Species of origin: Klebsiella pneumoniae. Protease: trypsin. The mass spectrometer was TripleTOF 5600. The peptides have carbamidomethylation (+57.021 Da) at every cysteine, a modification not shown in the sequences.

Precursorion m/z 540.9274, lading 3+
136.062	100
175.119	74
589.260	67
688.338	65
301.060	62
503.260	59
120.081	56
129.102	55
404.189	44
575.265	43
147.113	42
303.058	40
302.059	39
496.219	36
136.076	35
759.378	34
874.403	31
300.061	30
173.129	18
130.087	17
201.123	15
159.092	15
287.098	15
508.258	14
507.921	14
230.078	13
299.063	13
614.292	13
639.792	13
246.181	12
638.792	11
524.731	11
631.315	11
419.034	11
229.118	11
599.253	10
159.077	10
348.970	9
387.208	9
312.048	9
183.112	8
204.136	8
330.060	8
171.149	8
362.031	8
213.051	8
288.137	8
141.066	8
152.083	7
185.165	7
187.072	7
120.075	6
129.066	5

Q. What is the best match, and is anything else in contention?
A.
* DNGFTVLDAGQVNDR (99%)

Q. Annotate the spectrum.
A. 120.08 [Imm-F] | 175.12 [y1] | 213.05 [b2-NH3] | 230.08 [b2] | 287.10 [b3] | 404.19 [y3] | 503.26 [y4] | 614.29 [y5-NH3] | 631.32 [y5] | 688.34 [y6] | 759.38 [y7] | 874.40 [y8]

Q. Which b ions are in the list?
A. b2 and b3.

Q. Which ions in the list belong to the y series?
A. y1, y3, y4, y5, y6, y7 and y8.

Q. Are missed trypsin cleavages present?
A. No, none.

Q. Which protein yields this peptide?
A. Agmatinase (speB, A6TDU9), residues 193 to 207.